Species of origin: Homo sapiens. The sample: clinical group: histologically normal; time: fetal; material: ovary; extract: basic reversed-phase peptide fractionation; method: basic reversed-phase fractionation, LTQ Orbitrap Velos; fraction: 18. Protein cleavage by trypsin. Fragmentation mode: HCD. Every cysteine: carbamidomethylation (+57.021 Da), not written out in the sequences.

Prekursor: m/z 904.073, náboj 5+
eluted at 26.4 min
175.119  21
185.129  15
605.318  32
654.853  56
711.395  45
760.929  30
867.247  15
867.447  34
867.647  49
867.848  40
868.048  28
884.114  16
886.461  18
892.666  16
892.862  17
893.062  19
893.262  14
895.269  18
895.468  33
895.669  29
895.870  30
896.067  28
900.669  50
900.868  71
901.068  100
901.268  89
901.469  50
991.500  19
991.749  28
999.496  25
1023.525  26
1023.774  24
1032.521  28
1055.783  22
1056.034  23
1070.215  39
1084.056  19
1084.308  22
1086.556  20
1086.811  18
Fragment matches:
| m/z | ion |
|---|---|
| 175.119 | y1 +R |
| 884.114 | y21^3 |
| 999.496 | y25^3 |
| 1032.521 | y26^3 +V |
| 1070.215 | y27^3 +I |
| 867.247 | y36^5 |
| 185.129 | b2 +AI |
| 605.318 | b10^2 |
| 654.853 | b11^2 +V |
| 711.395 | b12^2 +I |
| 760.929 | b13^2 +V |
| 900.669 | prec-NH3^5 |
| 867.447 | y36^5 isotope |
| 867.647 | y36^5 2nd isotope |
| 867.848 | y36^5 3rd isotope |
| 900.868 | prec-NH3^5 isotope |
| 901.068 | prec-NH3^5 2nd isotope |
| 901.268 | prec-NH3^5 3rd isotope |
Shortlist: {"AIIEKEYQPHVIVSTTGPNPFTTLTDRELEEYRREVER": "weak"}